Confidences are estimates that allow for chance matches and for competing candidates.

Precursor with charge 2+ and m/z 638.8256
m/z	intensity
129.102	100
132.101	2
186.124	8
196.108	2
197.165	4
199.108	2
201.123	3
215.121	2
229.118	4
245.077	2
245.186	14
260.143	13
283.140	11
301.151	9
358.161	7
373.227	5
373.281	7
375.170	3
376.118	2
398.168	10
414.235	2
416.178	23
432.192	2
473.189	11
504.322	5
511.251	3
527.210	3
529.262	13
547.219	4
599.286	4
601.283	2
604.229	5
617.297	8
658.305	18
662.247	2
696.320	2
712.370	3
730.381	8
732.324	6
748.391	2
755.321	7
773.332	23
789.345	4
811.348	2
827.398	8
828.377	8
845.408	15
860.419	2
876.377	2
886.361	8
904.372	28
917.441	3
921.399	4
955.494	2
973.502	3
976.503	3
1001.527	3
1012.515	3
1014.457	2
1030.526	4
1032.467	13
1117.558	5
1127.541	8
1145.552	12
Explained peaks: 132.101 = y1 | 186.124 = internal GK | 201.123 = internal DL-CO | 229.118 = internal DL | 245.077 = internal ED | 245.186 = y2 | 260.143 = internal MK | 283.140 = b3-H2O | 301.151 = b3 | 358.161 = internal DLE | 373.227 = internal MKI | 373.281 = y3 | 375.170 = internal DMK | 376.118 = internal EDM | 398.168 = b4-H2O | 414.235 = internal GKDL | 416.178 = b4 | 473.189 = internal DLED | 504.322 = y4 | 511.251 = b5-H2O | 529.262 = b5 | 658.305 = b6 | 730.381 = y6-H2O | 748.391 = y6 | 755.321 = b7-H2O | 773.332 = b7 | 876.377 = a8 | 886.361 = b8-H2O | 904.372 = b8 | 976.503 = y8 | 1014.457 = b9-H2O | 1032.467 = b9 | 1117.558 = a10 | 1127.541 = b10-H2O | 1145.552 = b10
Possible identities:
#1 DGKDLEDMKIL [firm, 99%]
Formula: C54H93N13O20S
Theoretical neutral mass: 1275.6381 Da
Explained intensity: 58%
Bonds covered: 8 of 10
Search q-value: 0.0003
Observed mass: 1275.637 Da
Order not fixed by the main ion series: D1-K3

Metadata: The biological material was derived from Caenorhabditis elegans. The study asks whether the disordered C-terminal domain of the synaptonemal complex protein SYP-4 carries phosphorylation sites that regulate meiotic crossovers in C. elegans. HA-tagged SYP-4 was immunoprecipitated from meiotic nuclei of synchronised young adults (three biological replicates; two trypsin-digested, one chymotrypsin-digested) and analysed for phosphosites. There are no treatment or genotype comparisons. Sample details: strain: syp-4::ha(ie29); gfp::cosa-1(meIs8); genotype: HA-tagged SYP-4, GFP-tagged COSA-1; material: meiotic nuclei from germline; time: young adult (48 hours after L1); medium: peptone-enriched nematode growth medium with E. coli OP50; treatment: bait: anti-HA antibody (SYP-4::HA); extract: anti-HA immunoprecipitation, in-gel digestion. Digest: chymotrypsin.